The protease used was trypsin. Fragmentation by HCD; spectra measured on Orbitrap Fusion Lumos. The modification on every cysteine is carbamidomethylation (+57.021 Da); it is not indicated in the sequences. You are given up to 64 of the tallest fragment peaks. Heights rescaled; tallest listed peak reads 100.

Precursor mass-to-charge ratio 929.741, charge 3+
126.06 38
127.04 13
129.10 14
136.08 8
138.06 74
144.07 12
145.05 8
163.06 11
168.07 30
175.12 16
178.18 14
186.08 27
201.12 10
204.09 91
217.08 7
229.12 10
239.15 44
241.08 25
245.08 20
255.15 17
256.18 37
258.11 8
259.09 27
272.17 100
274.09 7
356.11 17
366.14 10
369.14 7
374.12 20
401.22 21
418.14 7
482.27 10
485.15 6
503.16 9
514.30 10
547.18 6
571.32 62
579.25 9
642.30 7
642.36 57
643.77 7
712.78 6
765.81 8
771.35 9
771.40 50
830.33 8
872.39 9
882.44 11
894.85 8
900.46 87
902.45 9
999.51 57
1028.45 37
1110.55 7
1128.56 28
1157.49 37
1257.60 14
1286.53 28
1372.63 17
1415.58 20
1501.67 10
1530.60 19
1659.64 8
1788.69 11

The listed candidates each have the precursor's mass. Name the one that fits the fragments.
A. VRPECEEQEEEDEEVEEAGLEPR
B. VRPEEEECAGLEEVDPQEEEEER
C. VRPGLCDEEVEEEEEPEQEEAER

A

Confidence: almost certain, 99%
Assignments: 175.12 -> y1 | 201.12 -> EV-CO internal | 217.08 -> ED-CO internal | 229.12 -> EV internal | 239.15 -> b2-NH3 | 241.08 -> EE-H2O internal | 245.08 -> ED internal | 255.15 -> y2-NH3 | 256.18 -> b2 | 258.11 -> EQ internal | 259.09 -> EE internal | 272.17 -> y2 | 356.11 -> EED-H2O internal | 374.12 -> EED internal | 401.22 -> y3 | 482.27 -> b4 | 503.16 -> EEED internal | 514.30 -> y4 | 547.18 -> CEEQ internal | 571.32 -> y5 | 579.25 -> b9²⁺ | 642.30 -> b5 | 642.36 -> y6 | 643.77 -> b10²⁺ | 765.81 -> b12²⁺ | 771.35 -> b6 | 771.40 -> y7 | 830.33 -> b13²⁺ | 882.44 -> y8-H2O | 894.85 -> b14²⁺ | 999.51 -> y9 | 1028.45 -> b8 | 1110.55 -> y10-H2O | 1128.56 -> y10 | 1157.49 -> b9 | 1257.60 -> y11 | 1286.53 -> b10 | 1372.63 -> y12 | 1415.58 -> b11 | 1501.67 -> y13 | 1530.60 -> b12 | 1659.64 -> b13 | 1788.69 -> b14